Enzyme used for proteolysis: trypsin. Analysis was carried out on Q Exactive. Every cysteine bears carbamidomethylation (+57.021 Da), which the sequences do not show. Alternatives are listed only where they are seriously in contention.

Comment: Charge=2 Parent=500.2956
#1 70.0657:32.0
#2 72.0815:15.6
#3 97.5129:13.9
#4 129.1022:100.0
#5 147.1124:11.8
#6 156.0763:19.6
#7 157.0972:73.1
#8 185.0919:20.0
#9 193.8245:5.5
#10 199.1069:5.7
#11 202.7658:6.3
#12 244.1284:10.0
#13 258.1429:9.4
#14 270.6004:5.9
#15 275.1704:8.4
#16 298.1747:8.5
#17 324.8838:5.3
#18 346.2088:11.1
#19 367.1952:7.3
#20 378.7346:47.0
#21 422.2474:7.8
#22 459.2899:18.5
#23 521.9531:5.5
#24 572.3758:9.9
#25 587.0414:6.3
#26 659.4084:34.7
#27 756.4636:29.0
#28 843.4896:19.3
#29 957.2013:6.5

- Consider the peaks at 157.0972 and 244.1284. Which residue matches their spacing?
  The two peaks differ by 87.0312; this matches serine (S), residue mass 87.0320.

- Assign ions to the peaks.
  P immonium 70.0657 | V immonium 72.0815 | a2 129.1022 | y1 147.1124 | b2 157.0972 | internal SP 185.0919 | b3 244.1284 | y2-NH3 258.1429 | y2 275.1704 | internal PSL 298.1747 | y3 346.2088 | y7(2+) 378.7346 | y8(2+) 422.2474 | y4 459.2899 | y5 572.3758 | y6 659.4084 | y7 756.4636 | y8 843.4896

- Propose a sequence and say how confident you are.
  - GVSPSLLAQK - 0.99

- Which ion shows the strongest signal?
  m/z 129.1022 corresponds to a2, i.e. the first 2 residues (GV), charge 1+, minus CO.

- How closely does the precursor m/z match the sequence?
  Theoretical m/z 500.2953; mass error +0.6 ppm.